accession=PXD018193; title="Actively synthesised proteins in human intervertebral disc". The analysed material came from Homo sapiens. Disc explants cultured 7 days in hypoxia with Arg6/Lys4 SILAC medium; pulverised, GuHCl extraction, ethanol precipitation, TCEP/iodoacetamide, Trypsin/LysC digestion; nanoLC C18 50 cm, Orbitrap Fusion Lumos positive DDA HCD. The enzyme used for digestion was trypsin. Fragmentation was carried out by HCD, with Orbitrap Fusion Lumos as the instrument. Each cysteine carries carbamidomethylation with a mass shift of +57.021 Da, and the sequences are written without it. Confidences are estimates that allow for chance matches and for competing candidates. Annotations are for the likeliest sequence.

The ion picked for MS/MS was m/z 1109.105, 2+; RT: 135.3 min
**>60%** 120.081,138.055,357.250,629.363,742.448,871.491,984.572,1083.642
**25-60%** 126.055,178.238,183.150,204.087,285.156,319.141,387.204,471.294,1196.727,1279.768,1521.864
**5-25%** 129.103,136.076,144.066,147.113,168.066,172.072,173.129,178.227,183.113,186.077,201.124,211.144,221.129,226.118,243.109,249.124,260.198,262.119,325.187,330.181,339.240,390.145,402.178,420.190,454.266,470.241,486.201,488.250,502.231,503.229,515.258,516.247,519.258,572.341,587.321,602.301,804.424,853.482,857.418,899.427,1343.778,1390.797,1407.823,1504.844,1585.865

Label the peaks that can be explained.
147.113 -> y1 +K, 260.198 -> y2 +L, 357.250 -> y3 +P, 471.294 -> y4 +N, 572.341 -> y5 +T, 629.363 -> y6 +G, 742.448 -> y7 +L, 871.491 -> y8 +E, 984.572 -> y9 +I, 1083.642 -> y10 +V, 1196.727 -> y11 +I, 1585.865 -> y14 +NQM[Oxidation], 201.124 -> b2 +VT, 519.258 -> b5 +FNG, 129.103 -> y1-H2O, 339.240 -> y3-H2O, 454.266 -> y4-NH3, 853.482 -> y8-H2O, 1279.768 -> y12-CH4SO, 1407.823 -> y13-CH4SO, 1521.864 -> y14-CH4SO, 183.113 -> b2-H2O, 330.181 -> b3-H2O, 502.231 -> b5-NH3, 857.418 -> b8-NH3, 173.129 -> a2, 172.072 -> int. NG, 183.150 -> int. PL-CO, 211.144 -> int. PL, 221.129 -> int. TF-CO, 243.109 -> int. NQ, 249.124 -> int. TF, 262.119 -> int. FN, 285.156 -> int. NGL, 319.141 -> int. FNG, 325.187 -> int. NPL, 390.145 -> int. NQM[Oxidation], 420.190 -> int. TFNG, 503.229 -> int. LNQM[Oxidation], 120.081 -> imm. F

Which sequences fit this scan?
* VTFNGLNQM[Oxidation]IVIELGTNPLK (high)